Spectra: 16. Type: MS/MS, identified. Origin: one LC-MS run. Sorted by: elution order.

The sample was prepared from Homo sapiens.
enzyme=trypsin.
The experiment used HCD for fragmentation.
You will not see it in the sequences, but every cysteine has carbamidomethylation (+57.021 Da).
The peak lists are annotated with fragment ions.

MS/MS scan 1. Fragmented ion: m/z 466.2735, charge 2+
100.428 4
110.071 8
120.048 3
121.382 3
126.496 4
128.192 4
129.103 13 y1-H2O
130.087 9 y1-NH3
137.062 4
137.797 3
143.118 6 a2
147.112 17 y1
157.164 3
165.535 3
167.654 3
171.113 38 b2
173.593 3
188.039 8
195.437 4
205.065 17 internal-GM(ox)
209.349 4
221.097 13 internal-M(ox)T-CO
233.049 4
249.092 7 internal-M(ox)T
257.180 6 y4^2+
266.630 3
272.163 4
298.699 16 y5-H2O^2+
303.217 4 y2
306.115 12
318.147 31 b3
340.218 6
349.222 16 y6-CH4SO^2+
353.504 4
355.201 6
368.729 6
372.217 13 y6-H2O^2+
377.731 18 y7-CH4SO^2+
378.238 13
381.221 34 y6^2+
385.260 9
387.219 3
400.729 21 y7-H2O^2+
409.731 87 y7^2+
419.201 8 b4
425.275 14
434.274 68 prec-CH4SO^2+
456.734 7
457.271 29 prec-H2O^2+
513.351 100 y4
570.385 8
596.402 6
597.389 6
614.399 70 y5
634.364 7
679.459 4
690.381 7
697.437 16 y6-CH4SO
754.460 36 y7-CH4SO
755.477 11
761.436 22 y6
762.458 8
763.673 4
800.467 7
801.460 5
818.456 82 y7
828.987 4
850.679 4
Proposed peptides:
  LGM(ox)TPIRK [99%]
Mods: oxidation on M3 | Precursor mass error: +0.4 ppm | Explained intensity: 77% | Protein's organism: Homo sapiens | Order taken from the database: P5-I6

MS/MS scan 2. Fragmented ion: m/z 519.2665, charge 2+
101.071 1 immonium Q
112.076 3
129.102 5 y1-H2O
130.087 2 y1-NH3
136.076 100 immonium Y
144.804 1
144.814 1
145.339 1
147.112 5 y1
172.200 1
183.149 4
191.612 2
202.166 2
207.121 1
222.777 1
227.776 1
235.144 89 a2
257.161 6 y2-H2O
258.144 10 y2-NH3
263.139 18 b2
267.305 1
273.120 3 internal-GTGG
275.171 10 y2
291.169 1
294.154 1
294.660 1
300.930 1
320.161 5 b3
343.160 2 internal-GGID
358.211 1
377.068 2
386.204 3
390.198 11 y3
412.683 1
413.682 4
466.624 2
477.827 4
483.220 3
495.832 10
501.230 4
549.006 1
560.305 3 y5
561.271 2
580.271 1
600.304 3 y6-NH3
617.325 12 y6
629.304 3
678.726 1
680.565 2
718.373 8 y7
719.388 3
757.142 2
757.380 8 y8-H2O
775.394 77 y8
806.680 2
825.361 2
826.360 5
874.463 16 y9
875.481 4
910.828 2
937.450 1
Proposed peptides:
  YVGTGGIDQK [99%]
Mods: none | Precursor mass error: -0.5 ppm | Explained intensity: 81% | Protein's organism: Homo sapiens | Order taken from the database: G6-I7

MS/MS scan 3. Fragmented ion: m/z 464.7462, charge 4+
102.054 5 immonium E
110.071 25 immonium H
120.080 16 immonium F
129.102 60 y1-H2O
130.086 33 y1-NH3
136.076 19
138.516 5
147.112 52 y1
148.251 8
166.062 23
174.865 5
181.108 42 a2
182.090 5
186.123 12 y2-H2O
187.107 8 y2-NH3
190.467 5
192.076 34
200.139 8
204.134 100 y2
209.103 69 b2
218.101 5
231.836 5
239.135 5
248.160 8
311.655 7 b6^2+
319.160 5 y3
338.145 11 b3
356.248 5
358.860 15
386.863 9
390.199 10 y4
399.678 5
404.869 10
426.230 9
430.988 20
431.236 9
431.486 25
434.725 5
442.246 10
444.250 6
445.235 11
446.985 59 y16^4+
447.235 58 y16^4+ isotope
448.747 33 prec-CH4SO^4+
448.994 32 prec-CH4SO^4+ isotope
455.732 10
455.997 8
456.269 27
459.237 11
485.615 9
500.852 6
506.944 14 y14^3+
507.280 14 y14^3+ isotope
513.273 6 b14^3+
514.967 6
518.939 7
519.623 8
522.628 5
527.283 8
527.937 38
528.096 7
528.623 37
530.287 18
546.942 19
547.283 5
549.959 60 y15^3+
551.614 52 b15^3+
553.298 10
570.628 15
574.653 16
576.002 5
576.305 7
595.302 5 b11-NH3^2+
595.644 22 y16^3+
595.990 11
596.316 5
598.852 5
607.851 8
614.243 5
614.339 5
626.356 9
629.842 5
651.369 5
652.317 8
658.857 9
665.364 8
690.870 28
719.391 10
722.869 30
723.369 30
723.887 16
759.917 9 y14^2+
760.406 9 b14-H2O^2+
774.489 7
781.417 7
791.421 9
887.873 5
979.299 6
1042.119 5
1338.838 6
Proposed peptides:
  AHEGARPM(ox)RAIFLADGK [99%]
Mods: oxidation on M8 | Precursor mass error: +1.8 ppm | Explained intensity: 51% | Protein's organism: Homo sapiens | Order taken from the database: G4-R6, P7-L13

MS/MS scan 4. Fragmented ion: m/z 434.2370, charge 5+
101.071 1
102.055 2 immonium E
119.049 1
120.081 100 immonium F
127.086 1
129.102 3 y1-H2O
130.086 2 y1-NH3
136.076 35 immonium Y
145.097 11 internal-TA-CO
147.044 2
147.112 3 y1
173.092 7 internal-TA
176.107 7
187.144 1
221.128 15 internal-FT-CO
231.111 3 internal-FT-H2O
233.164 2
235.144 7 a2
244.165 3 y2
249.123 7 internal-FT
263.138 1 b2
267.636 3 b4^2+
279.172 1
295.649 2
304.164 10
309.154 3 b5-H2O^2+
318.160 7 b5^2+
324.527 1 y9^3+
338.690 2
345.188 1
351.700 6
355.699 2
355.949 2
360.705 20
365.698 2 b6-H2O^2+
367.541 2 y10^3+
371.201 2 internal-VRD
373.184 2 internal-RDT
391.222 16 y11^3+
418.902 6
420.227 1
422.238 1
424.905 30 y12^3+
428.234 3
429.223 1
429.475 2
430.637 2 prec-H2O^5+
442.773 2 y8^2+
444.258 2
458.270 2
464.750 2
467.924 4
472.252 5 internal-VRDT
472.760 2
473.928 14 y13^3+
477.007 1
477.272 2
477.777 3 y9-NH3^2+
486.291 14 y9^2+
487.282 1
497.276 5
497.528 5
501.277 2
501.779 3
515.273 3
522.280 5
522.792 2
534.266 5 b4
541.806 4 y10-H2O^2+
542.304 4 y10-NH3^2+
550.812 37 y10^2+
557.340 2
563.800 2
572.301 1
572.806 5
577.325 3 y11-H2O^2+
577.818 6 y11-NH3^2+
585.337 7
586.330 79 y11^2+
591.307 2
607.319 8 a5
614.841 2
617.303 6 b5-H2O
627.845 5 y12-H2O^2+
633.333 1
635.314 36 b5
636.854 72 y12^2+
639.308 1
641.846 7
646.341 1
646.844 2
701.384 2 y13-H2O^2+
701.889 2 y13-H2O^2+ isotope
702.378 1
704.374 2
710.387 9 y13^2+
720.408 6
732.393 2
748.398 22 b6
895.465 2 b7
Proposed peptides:
  YVRDTLFTAESGTRRGIPK [99%]
Mods: none | Precursor mass error: -2.7 ppm | Explained intensity: 79% | Protein's organism: Homo sapiens | Order taken from the database: Y1-V2, R3-D4, G12-I17

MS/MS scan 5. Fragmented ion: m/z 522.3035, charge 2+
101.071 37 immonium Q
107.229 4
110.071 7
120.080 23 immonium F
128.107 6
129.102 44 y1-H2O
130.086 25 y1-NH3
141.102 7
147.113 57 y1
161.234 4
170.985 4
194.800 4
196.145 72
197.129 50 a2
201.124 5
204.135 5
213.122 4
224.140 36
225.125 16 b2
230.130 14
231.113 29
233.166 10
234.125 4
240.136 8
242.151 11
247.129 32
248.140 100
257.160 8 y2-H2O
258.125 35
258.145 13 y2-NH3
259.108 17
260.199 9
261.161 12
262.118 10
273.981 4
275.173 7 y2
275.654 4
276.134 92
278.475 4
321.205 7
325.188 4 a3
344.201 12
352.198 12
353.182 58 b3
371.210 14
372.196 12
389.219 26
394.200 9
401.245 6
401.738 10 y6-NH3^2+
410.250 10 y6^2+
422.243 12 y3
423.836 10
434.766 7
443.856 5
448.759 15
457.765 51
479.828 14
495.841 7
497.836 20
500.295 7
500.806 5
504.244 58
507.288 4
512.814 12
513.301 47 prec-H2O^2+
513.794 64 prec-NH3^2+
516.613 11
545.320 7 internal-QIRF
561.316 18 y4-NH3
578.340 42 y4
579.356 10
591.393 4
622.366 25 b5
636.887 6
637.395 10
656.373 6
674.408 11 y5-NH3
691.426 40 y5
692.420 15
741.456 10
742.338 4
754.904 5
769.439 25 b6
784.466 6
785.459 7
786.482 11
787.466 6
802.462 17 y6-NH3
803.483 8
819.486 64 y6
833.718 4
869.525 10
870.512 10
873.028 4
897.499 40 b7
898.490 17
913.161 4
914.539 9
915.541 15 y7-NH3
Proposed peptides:
  (pyro)-QLQIRFQK [99%]
Mods: cyclisation to pyroglutamate on the N-terminus | Precursor mass error: +0.1 ppm | Explained intensity: 43% | Protein's organism: Homo sapiens | Order taken from the database: Q1-L2

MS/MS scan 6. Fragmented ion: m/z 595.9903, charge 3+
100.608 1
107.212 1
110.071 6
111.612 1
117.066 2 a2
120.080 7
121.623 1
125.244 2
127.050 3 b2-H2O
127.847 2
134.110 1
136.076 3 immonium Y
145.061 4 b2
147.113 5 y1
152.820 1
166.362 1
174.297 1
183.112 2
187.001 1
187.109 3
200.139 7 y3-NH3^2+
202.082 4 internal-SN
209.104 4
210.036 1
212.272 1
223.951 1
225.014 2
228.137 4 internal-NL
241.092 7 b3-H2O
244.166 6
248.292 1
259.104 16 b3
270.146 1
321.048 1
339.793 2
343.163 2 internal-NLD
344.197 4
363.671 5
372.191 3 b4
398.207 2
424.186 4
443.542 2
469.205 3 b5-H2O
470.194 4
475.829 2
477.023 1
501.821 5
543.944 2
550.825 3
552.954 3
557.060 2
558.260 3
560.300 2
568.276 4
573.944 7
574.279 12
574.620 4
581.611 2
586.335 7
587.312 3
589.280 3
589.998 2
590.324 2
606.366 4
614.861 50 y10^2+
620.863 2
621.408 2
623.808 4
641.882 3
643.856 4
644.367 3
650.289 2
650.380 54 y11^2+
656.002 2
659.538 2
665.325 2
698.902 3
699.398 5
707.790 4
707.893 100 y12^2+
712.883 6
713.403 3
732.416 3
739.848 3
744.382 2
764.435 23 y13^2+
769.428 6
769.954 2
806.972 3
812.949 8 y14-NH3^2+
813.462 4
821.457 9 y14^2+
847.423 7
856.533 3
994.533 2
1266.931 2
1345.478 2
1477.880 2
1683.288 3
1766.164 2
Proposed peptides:
  GSNLDAPEPYRIGRIK [90%]
Mods: none | Precursor mass error: -2.4 ppm | Explained intensity: 56% | Protein's organism: Homo sapiens | Order taken from the database: G1-S2, P7-I15

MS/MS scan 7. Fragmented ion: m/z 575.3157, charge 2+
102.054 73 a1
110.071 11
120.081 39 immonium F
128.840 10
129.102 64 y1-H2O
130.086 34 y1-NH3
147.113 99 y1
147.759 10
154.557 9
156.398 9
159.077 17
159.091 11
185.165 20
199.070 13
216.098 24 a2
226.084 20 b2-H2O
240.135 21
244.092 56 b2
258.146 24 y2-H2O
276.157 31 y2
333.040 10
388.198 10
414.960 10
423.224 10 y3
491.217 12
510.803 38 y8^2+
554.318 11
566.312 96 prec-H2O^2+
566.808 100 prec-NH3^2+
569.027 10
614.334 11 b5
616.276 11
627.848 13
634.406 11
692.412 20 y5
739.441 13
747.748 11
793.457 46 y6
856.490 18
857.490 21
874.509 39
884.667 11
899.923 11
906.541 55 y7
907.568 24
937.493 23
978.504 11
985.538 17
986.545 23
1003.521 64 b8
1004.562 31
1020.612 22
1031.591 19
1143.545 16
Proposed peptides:
  ENLTRLFEK [99%]
Mods: none | Precursor mass error: -1.8 ppm | Explained intensity: 63% | Protein's organism: Homo sapiens | Order taken from the database: none

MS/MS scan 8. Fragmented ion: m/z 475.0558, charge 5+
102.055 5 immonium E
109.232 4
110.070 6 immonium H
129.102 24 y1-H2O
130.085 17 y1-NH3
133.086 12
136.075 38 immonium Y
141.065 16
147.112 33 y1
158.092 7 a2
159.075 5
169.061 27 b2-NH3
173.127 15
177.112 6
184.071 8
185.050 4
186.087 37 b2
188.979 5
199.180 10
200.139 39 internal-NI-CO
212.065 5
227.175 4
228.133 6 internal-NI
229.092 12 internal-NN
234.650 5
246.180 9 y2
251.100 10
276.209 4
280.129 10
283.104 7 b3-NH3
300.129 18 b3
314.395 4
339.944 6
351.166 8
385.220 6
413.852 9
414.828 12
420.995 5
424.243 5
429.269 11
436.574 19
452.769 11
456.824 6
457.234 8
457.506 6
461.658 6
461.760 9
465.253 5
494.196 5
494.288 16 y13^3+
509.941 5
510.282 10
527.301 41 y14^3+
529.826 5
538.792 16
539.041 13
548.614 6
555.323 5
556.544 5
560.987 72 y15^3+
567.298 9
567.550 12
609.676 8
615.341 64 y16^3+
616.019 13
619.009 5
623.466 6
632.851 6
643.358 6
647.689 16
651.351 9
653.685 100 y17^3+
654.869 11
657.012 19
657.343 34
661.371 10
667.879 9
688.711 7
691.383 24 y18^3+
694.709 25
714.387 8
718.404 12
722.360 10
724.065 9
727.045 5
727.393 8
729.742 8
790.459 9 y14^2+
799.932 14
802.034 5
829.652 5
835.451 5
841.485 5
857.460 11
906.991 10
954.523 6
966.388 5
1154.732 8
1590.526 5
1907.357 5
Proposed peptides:
  ANNIDYTVHSVRRALENTAVK [90%]
Mods: none | Precursor mass error: +0.9 ppm | Explained intensity: 47% | Protein's organism: Homo sapiens | Order taken from the database: A1-N2, H9-A19

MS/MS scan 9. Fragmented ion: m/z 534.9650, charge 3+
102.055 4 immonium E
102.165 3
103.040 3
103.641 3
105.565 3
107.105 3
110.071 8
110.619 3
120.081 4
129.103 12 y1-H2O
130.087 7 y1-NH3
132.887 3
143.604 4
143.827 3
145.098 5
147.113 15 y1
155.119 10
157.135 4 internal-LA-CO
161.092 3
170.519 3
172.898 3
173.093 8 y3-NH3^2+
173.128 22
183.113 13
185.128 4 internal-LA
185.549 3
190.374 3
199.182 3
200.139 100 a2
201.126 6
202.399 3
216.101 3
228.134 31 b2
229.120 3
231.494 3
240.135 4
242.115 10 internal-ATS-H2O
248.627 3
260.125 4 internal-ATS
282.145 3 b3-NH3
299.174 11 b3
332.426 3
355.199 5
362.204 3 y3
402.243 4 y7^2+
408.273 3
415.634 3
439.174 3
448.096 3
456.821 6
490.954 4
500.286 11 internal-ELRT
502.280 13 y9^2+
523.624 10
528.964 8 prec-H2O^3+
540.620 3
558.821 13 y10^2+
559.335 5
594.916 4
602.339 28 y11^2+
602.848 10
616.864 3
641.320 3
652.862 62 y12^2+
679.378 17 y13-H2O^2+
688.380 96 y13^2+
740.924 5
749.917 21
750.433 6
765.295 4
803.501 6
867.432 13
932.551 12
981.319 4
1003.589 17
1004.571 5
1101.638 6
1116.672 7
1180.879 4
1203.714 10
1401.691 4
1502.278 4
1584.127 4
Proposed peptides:
  NLATSLAELRTASQK [99%]
Mods: none | Precursor mass error: -0.3 ppm | Explained intensity: 58% | Protein's organism: Homo sapiens | Order taken from the database: N1-L2, A7-E8, L9-A12, S13-Q14

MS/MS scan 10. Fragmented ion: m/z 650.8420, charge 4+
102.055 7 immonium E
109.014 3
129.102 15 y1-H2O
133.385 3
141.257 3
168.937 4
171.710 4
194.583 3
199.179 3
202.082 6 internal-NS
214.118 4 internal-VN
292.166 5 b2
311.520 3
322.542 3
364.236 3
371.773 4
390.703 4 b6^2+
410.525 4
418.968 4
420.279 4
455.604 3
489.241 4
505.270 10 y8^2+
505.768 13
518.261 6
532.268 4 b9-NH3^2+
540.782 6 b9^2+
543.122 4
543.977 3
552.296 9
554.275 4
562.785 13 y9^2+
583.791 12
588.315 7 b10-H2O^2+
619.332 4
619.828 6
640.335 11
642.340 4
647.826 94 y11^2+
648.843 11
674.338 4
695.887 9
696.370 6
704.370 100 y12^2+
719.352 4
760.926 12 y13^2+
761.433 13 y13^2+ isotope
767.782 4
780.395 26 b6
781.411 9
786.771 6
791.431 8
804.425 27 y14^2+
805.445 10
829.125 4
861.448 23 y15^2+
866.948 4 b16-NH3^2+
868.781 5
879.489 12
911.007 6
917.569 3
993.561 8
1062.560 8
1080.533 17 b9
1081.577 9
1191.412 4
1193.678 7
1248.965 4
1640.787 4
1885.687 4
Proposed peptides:
  KYPYVEVNSILGIDSAYDRNRK [90%]
Mods: none | Precursor mass error: -0.2 ppm | Explained intensity: 58% | Protein's organism: Homo sapiens | Order taken from the database: K1-Y2, P3-E6, G12-I13, S15-K22

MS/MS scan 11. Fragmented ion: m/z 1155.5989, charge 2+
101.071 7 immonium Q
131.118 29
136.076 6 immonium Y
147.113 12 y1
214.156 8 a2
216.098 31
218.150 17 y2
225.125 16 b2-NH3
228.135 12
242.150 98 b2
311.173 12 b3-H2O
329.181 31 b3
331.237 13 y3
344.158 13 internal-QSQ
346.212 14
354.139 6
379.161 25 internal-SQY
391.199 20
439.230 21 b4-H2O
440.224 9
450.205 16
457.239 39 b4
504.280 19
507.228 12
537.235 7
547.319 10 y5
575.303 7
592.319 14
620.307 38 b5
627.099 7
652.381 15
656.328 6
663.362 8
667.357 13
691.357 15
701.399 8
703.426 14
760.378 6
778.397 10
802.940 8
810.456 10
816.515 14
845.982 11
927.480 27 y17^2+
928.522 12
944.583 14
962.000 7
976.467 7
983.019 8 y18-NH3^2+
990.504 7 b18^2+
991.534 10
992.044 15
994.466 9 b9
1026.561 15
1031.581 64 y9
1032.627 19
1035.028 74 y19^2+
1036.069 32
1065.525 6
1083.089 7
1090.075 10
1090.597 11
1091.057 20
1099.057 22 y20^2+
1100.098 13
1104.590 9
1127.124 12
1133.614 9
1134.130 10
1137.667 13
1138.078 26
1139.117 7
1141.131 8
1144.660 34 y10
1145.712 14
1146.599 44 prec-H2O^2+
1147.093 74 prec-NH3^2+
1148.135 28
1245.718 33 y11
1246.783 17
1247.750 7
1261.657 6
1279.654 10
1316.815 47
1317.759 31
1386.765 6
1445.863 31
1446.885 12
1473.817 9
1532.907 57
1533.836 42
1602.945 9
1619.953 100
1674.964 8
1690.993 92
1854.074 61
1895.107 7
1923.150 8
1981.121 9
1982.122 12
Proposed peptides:
  LQSQYASSEATISQLRSELAK [99%]
Mods: none | Precursor mass error: -1.3 ppm | Explained intensity: 38% | Protein's organism: Homo sapiens | Order taken from the database: A6-E9, S13-R16, S17-E18

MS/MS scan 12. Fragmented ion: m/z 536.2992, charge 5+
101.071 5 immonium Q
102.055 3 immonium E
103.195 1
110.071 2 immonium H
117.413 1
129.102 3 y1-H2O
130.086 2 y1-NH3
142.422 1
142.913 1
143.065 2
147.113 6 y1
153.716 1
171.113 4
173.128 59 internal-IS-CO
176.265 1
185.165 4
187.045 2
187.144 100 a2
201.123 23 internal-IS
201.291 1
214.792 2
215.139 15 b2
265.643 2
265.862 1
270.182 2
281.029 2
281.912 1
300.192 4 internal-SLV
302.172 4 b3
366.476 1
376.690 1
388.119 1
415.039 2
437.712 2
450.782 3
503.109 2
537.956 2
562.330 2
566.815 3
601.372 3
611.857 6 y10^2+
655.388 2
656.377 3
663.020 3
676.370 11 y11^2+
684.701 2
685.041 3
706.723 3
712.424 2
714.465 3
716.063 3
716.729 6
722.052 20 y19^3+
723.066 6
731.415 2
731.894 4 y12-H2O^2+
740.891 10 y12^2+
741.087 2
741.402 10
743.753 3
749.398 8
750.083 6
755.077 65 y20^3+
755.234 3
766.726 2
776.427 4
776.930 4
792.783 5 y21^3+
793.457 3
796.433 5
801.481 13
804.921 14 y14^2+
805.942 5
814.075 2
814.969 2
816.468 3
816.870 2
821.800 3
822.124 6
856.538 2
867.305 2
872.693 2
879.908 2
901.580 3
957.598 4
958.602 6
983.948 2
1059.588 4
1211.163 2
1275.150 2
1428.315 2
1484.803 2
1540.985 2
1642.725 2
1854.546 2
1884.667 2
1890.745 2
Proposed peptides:
  TISLVIRGTQGAEEVLRAHEEQLK [90%]
Mods: none | Precursor mass error: +1.4 ppm | Explained intensity: 63% | Protein's organism: Homo sapiens | Order taken from the database: T1-I2, I6-Q10, G11-A12, V15-L23

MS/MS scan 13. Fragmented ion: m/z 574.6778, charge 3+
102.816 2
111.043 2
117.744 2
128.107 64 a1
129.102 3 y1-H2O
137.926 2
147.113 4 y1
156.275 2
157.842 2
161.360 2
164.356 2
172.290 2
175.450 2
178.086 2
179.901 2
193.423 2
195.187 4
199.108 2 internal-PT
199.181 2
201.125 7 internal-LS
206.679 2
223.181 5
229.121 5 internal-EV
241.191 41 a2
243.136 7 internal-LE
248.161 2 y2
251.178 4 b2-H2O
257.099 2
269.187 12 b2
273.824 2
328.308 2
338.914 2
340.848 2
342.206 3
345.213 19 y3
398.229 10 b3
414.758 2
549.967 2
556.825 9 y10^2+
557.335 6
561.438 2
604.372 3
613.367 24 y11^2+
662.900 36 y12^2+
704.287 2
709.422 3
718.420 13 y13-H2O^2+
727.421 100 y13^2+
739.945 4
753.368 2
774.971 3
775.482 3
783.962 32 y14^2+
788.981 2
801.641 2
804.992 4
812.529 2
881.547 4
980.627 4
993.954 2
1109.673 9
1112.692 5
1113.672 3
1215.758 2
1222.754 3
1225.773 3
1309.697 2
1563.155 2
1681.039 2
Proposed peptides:
  (ac)-LLEVLSGERLPKPTK [99%]
Mods: acetylation on the N-terminus | Precursor mass error: +1.7 ppm | Explained intensity: 75% | Protein's organism: Homo sapiens | Order taken from the database: S6-K12

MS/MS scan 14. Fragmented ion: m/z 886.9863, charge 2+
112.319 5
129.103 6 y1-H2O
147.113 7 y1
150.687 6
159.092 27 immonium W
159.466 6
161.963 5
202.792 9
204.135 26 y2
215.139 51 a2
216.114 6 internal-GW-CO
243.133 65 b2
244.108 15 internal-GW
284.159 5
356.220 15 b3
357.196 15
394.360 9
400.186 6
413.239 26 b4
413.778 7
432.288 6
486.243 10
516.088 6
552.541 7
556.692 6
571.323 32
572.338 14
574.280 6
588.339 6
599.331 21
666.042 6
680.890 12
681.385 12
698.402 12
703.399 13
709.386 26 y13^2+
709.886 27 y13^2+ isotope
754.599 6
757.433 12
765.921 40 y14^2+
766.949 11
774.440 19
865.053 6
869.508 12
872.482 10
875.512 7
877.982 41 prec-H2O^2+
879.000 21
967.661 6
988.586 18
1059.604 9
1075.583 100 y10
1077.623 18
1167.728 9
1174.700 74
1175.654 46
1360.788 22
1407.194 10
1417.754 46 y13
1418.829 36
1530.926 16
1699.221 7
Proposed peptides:
  ELLGWVSTLARNTQGK [90%]
Mods: none | Precursor mass error: -0.0 ppm | Explained intensity: 46% | Protein's organism: Homo sapiens | Order taken from the database: E1-L2, W5-V6, S7-Q14

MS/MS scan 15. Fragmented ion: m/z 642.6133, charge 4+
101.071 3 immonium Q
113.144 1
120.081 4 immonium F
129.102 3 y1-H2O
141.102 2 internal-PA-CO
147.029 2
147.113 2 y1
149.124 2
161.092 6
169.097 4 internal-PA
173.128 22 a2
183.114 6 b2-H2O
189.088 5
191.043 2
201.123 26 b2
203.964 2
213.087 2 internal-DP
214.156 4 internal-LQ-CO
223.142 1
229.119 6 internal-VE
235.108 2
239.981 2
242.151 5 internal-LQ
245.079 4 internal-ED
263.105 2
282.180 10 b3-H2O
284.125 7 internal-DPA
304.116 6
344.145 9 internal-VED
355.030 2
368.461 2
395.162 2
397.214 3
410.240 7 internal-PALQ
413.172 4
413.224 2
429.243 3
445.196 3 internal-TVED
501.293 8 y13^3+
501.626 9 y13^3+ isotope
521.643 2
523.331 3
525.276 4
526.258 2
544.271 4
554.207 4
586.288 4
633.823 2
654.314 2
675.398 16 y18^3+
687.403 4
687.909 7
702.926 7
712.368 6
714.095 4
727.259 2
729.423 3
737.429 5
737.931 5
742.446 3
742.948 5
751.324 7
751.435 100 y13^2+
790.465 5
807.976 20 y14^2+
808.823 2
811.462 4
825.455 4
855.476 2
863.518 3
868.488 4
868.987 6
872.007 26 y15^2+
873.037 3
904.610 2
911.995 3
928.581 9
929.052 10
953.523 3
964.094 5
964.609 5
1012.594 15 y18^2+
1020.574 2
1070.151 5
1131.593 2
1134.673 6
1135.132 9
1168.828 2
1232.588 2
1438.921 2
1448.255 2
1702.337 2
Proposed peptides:
  VTVEDPALQIPPFRITFPVRSGK [90%]
Mods: none | Precursor mass error: -1.2 ppm | Explained intensity: 58% | Protein's organism: Homo sapiens | Order taken from the database: V1-T2, V3-D5, P6-L8, P11-G22

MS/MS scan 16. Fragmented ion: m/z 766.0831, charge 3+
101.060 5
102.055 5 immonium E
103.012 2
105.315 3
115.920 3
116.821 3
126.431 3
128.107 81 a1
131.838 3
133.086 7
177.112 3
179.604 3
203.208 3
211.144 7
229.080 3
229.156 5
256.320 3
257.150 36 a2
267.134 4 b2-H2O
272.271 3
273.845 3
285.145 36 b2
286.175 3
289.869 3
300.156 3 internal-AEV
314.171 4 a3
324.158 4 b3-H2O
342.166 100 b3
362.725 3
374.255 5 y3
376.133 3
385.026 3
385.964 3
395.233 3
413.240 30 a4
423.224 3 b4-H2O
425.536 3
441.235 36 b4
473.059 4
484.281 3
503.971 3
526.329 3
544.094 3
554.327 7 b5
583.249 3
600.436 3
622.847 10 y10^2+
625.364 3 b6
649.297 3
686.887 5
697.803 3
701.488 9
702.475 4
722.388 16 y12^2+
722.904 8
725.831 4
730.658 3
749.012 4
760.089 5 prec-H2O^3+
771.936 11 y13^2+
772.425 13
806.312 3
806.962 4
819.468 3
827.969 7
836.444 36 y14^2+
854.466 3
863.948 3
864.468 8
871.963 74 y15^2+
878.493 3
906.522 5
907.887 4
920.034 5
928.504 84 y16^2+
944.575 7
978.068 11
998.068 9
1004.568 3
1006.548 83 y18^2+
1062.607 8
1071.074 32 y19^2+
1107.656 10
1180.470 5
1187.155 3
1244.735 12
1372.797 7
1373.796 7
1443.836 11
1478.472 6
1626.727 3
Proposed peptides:
  (ac)-LEGVLAEVAQHYQDTLIRAK [99%]
Mods: acetylation on the N-terminus | Precursor mass error: +2.3 ppm | Explained intensity: 69% | Protein's organism: Homo sapiens | Order taken from the database: A9-Q10, H11-I17, R18-K20